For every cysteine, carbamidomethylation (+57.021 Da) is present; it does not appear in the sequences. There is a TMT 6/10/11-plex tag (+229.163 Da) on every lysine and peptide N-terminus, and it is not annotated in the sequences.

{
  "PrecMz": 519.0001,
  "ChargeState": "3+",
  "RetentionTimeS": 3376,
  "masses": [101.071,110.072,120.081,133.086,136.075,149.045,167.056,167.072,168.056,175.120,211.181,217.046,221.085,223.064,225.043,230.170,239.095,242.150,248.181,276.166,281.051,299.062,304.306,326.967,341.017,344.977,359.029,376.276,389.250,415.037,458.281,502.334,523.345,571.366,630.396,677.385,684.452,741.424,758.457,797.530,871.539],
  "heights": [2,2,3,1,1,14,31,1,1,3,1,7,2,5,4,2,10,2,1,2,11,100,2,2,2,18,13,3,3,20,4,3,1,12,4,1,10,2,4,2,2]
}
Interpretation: DLLILQQLLTR
Match confidence: 99%
PTMs: only the fixed ones; Calculated monoisotopic mass: 1553.9708 Da; Error: +4.9 ppm; Bonds covered: 9 of 10; Organism: Rattus norvegicus; Observed mass: 1553.978 Da; Stretches of unproven order: D1-L2
Peak annotations:
imm Q	101.071
y1	175.120
intact tag	230.170
y2	276.166
y3	389.250
b2	458.281
y4	502.334
b3	571.366
y5	630.396
b4	684.452
y6-NH3	741.424
y6	758.457
b5	797.530
y7	871.539

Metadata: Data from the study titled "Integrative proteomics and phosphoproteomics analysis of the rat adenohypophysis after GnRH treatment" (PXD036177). Sample species: Rattus norvegicus. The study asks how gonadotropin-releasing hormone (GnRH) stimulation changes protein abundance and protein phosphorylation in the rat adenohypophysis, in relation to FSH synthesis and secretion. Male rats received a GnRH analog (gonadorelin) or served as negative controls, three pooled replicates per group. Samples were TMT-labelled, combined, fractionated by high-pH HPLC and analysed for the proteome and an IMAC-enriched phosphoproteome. The sample: material: adenohypophysis; multiplexed conditions: negative control and GnRH (gonadorelin) treated. The peptides come from proteins digested with trypsin. Acquisition: HCD on Q Exactive HF.